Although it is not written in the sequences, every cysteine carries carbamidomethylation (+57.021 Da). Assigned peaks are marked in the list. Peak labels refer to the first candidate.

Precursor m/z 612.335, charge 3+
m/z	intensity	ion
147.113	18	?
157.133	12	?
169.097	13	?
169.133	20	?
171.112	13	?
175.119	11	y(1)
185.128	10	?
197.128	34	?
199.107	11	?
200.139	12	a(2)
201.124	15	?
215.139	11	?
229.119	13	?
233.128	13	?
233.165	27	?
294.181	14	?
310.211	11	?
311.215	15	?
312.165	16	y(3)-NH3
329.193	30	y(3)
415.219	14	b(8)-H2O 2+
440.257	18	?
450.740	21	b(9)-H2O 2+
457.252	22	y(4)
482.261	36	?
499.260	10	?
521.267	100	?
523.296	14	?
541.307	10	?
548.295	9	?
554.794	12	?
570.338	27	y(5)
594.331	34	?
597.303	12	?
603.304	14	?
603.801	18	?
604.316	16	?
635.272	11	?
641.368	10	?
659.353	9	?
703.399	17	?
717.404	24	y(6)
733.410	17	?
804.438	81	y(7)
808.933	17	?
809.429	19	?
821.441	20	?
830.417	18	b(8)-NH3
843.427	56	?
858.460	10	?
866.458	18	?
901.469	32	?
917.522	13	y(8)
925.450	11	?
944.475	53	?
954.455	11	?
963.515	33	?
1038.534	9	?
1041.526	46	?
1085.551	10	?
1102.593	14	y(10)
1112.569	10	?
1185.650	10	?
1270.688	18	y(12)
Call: QVVTHPANALSFLQPGR
Posterior probability: 0.99
Chemical formula: C82H131N25O23
Matched intensity: 25%
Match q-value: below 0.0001
From protein: ATP-dependent RNA helicase DOB1 (MTR4, P47047)
Location: 662-678
Protein's organism: Saccharomyces cerevisiae
Measured neutral mass: 1833.983 Da
Probable co-eluting peptide: IAPTSDSFIFK, 2+, precursor 613.33. Ions: y(1) 147.11, b(2) 185.13, y(2) 294.18, y(5) 641.37, y(7) 843.43, y(8) 944.48, y(9) 1041.53, y(10) 1112.57

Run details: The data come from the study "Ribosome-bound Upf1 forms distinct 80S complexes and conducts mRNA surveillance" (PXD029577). Species sampled: Saccharomyces cerevisiae. The study asks when and how the nonsense-mediated mRNA decay factors Upf1, Upf2 and Upf3 associate with ribosomes in yeast. FLAG-tagged wild-type and mutant Upf proteins were immunopurified with their bound ribosomes, and the input and immunopurified ribosome fractions were analysed by mass spectrometry. Biological triplicates of each strain were measured in technical triplicate. Sample conditions: method: Orbitrap Fusion Lumos, C-terminal FLAG tag dataset. The digesting enzyme was trypsin.